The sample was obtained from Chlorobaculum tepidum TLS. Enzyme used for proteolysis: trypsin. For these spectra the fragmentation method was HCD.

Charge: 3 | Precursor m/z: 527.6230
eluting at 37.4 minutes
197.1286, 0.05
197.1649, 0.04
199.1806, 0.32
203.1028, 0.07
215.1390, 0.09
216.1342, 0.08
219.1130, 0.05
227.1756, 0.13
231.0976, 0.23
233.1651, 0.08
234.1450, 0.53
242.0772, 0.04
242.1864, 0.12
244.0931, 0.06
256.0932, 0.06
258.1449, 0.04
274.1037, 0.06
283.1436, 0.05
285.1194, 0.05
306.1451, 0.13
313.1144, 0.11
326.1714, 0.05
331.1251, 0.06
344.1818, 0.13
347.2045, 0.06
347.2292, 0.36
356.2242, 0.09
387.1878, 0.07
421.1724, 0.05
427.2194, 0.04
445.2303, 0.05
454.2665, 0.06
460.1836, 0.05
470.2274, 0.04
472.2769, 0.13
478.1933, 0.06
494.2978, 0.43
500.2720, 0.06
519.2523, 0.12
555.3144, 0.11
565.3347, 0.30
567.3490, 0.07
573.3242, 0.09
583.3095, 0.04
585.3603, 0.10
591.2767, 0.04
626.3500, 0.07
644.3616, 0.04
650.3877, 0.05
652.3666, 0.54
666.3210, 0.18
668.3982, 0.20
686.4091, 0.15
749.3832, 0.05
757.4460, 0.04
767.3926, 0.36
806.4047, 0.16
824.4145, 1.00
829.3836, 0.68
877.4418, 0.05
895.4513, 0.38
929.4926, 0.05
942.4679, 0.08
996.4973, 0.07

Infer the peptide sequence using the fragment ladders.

Since the precursor at m/z 527.6230 has charge 3+, its neutral mass is 1579.847 Da.

The y series is read from the C-terminus and starts from water plus a proton (19.018):
y2 234.1450: +215.1272 = a gap that may be K + S (this step gives no order)
y3 347.2292: +113.0842 = L/I
y4 494.2978: +147.0686 = F
y5 565.3347: +71.0369 = A
y6 652.3666: +87.0319 = S
y7 767.3926: +115.0260 = D
y8 824.4145: +57.0219 = G
y9 895.4513: +71.0368 = A
y10 996.4973: +101.0460 = T
Between the last y ion and the whole peptide (MH+): 584.36 = a gap of unknown composition

b ladder (N-terminus first), start = proton (1.007):
b2 242.1864: +241.1791 = a gap that may be K + L/I (this step gives no order)
b4 472.2769: +230.0905 = a gap that may be E + T, or M + V (this step gives no order)
b5 585.3603: +113.0834 = L/I
b6 686.4091: +101.0488 = T
b7 757.4460: +71.0369 = A
b9 929.4926: +172.0466 = a gap that may be D + G (this step gives no order)

Result: {241.1791}{230.0905}LTAGDSAFL{215.1272}, incomplete where a mass is shown. Read L as L or I.

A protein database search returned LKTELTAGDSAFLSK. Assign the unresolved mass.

241.1791 Da is LK, whose residues add up to 241.179.
230.0905 Da is TE, whose residues add up to 230.090.
215.1272 Da is SK, whose residues add up to 215.127.
Whole peptide: calculated 1579.846 Da, measured 1579.847.

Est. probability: 0.99
Marked peaks: int. LT-H2O = 197.13 | int. TE-CO = 203.10 | int. LT = 215.14 | y_2-H2O = 216.13 | int. AF = 219.11 | int. TE = 231.10 | y_2 = 234.15 | b_2 = 242.19 | int. AGD = 244.09 | int. DSA-H2O = 256.09 | int. DSA = 274.10 | int. SAF = 306.15 | int. TEL-H2O = 326.17 | int. AGDS = 331.13 | int. TEL = 344.18 | y_3 = 347.23 | int. DSAF = 421.17 | int. TELT = 445.23 | b_4-H2O = 454.27 | b_4 = 472.28 | y_4 = 494.30 | y_5 = 565.33 | b_5-H2O = 567.35 | b_5 = 585.36 | y_6 = 652.37 | b_6-H2O = 668.40 | b_6 = 686.41 | y_7-H2O = 749.38 | b_7 = 757.45 | y_7 = 767.39 | y_8-H2O = 806.40 | y_8 = 824.41 | y_9-H2O = 877.44 | y_9 = 895.45 | b_9 = 929.49 | y_10 = 996.50